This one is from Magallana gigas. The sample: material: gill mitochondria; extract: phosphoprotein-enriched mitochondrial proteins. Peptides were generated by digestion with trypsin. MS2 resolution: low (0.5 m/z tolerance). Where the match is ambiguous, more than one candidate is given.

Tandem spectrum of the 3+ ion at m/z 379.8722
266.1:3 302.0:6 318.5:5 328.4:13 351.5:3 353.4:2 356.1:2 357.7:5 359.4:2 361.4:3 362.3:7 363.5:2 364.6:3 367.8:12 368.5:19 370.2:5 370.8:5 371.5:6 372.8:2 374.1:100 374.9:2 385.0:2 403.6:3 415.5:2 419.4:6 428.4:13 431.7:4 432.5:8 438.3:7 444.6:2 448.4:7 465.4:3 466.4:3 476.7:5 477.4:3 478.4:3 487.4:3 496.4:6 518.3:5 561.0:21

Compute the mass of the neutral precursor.
The neutral mass is 1136.595 Da, from (m/z − 1.00728) × 3.

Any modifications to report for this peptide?
The answer is no.

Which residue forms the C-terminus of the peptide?
Residue: lysine (K).

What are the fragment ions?
y5	518.3
y6²⁺	328.4
y8²⁺	428.4
b4	370.2
precursor-H2O³⁺	374.1

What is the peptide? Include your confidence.
QGPSIHVQGSK
Probability: 99%
Not ruled out: none